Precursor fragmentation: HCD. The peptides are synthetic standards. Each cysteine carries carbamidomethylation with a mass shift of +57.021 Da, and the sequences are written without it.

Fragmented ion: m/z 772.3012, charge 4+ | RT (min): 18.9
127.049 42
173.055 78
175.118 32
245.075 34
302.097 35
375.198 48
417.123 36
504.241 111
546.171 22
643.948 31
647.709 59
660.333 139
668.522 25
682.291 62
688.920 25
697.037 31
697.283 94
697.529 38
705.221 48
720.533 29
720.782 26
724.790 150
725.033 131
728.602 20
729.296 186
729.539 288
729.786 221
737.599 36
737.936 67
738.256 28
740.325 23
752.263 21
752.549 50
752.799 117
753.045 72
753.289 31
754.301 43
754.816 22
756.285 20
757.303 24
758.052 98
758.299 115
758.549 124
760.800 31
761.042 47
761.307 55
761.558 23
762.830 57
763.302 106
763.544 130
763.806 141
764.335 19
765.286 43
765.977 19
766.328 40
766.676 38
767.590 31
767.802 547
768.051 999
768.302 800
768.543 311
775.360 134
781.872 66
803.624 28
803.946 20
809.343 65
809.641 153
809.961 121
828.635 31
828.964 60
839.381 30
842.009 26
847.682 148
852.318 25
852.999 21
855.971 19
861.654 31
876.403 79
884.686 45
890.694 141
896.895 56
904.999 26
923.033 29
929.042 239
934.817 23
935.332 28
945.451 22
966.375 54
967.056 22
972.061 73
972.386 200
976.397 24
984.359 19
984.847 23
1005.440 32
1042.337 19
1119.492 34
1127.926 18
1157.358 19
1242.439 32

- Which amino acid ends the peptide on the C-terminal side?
  R, that is, arginine.

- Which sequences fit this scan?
  GDEDEDDHEDHDDSEKVNETDGVEAER (prob. 99%)

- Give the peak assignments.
  b2 = 173.055, y1 = 175.118, int(DE) = 245.075, b3 = 302.097, y3 = 375.198, b4 = 417.123, y4 = 504.241, b5 = 546.171, y17 3+ = 643.948, b11 2+ = 647.709, y6 = 660.333, y18 3+ = 682.291, b12 2+ = 705.221, b19 3+ = 737.599, b19 3+ isotope = 737.936, precursor-H2O 4+ = 767.802, precursor-NH3 4+ = 768.051, precursor-NH3 4+ isotope = 768.302, y7 = 775.360, y14 2+ = 781.872, y21 3+ = 809.343, b21 3+ = 809.641, b22 3+ = 828.635, b22 3+ isotope = 828.964, y15 2+ = 839.381, y22 3+ = 847.682, b23 3+ = 861.654, y8 = 876.403, y23 3+ = 890.694, y16 2+ = 896.895, y24 3+ = 929.042, b16 2+ = 934.817, y25 3+ = 972.061, b17 2+ = 984.359, y9 = 1005.440, b9 = 1042.337, y10 = 1119.492, b10 = 1157.358, b22 2+ = 1242.439

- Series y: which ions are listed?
  y1, y3, y4, y6, y7, y8, y9, y10, y14, y15, y16, y17, y18, y21, y22, y23, y24 and y25.

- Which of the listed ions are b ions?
  b2, b3, b4, b5, b9, b10, b11, b12, b16, b17, b19, b21, b22 and b23.

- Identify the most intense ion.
  m/z: 768.051 | Ion: precursor-NH3 4+ | Description: the whole peptide after loss of ammonia

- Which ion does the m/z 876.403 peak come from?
  Peak m/z 876.403 -> y8: the last 8 residues (TDGVEAER), charge 1+.